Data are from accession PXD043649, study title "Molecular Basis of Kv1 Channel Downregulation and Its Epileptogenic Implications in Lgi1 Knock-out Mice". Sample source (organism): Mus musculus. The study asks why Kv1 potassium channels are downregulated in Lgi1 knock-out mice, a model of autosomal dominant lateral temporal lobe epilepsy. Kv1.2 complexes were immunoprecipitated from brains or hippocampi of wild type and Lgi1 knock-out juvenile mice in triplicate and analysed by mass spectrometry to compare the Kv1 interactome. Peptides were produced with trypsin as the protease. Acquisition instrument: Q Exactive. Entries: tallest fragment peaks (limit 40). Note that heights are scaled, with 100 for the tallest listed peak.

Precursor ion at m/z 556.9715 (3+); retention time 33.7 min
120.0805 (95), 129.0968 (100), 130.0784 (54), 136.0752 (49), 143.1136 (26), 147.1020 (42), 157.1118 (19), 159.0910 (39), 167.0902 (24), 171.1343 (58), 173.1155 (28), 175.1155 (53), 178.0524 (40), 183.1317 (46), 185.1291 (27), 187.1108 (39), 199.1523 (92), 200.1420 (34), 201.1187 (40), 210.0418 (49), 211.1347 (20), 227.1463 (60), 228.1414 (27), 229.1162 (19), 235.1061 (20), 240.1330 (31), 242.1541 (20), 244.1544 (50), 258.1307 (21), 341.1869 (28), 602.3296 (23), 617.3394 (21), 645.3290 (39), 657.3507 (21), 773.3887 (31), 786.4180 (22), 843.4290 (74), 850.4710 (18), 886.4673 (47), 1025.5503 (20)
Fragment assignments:
| m/z | ion |
|---|---|
| 136.0752 | Imm-Y |
| 240.1330 | b2-H2O+ |
| 341.1869 | y2+ |
| 617.3394 | y4+ |
| 843.4290 | y6+ |
Sequence: EKVEVQLPELYH(+57.02)K
P(correct): 0.25
Other candidates: EKVEVQLPELYHK(+57.02), probability 0.15; something unlisted, probability 0.60
The doubt is over which residue is modified.
Measured neutral mass: 1667.893 Da